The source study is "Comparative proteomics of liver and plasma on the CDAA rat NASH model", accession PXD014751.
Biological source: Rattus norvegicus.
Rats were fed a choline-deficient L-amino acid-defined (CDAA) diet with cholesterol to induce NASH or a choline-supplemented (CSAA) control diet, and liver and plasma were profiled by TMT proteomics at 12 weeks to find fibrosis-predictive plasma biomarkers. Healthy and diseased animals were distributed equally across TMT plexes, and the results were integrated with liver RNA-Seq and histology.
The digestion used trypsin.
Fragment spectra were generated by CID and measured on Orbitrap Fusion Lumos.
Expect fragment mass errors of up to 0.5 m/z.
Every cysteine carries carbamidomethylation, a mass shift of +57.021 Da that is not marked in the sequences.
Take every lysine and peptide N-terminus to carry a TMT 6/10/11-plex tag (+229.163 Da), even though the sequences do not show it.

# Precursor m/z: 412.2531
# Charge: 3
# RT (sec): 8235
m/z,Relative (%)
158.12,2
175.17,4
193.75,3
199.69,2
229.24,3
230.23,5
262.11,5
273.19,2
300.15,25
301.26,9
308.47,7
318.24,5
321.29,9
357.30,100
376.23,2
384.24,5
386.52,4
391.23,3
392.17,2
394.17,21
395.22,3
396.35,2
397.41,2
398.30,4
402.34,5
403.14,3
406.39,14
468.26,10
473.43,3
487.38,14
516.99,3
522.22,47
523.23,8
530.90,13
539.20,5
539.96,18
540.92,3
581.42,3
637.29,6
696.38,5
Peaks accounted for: y1 +R at 175.17 | y2 +S at 262.11 | y4 +LF at 522.22 | y5 +D at 637.29 | b3^2 +RVL at 300.15 | b4^2 +D at 357.30 | b6^2 +LF at 487.38 | b7^2 +S at 530.90 | y3-H2O at 391.23 | b2-NH3 at 468.26 | b4-NH3 at 696.38 | precursor-H2O^3 at 406.39 | y4 13C at 523.23
Shortlist:
1. RVLDLFSR [99%]
Mods: only the fixed ones
Calculated mass: 1233.7396 Da
Precursor mass error: -1.8 ppm
Matched intensity: 65%
Cleavages seen: 4 of 7
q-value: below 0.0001
Precursor neutral mass: 1233.737 Da
Stretches of unproven order: R1-L3, L5-F6